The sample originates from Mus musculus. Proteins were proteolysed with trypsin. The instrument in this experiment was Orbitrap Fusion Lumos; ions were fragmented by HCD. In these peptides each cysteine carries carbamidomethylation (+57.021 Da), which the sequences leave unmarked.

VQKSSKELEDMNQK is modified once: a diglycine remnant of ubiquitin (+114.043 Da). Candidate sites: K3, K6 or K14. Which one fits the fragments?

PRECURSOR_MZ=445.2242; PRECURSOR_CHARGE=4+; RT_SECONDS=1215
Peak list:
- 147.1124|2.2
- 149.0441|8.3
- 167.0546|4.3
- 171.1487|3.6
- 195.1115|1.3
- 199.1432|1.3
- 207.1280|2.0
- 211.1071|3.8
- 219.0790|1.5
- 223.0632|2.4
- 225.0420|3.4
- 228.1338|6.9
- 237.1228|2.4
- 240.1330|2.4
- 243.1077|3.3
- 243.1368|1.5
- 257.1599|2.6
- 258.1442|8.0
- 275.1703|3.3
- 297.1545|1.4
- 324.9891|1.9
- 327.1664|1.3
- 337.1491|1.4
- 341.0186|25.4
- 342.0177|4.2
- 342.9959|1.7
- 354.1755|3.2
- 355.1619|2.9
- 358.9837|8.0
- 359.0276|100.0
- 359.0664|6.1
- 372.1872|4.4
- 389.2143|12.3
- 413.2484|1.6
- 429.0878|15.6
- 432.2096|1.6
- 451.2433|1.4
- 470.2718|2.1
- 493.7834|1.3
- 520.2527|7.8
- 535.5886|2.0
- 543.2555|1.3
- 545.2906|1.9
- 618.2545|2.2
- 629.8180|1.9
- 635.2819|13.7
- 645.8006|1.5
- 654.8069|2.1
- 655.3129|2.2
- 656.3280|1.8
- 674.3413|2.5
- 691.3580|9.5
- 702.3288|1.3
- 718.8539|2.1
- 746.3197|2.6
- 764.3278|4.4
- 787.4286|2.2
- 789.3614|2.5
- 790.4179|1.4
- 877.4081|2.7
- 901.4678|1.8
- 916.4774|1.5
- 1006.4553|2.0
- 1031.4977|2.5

The peptide is VQK[GG]SSKELEDMNQK; the site is K3. b3 at 470.2718 and y11++ at 654.8069 can be matched with the modification on K3, but not with it on K6. For b6+++ at 258.1442, y4 at 520.2527 and y5 at 635.2819, K3 gives a match and placement on K14 gives none.

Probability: 98%
Ions assigned:
m/z 147.1124: y1
m/z 195.1115: y3++
m/z 211.1071: b2-NH3
m/z 228.1338: b2
m/z 257.1599: y2-H2O
m/z 258.1442: b6+++
m/z 275.1703: y2
m/z 372.1872: y3-NH3
m/z 389.2143: y3
m/z 432.2096: int SSKE
m/z 451.2433: b7++
m/z 470.2718: b3
m/z 520.2527: y4
m/z 618.2545: y5-NH3
m/z 629.8180: b10++
m/z 635.2819: y5
m/z 645.8006: y11-H2O++
m/z 654.8069: y11++
m/z 655.3129: y11++ isotope
m/z 746.3197: y6-H2O
m/z 764.3278: y6
m/z 877.4081: y7
m/z 901.4678: b7
m/z 1006.4553: y8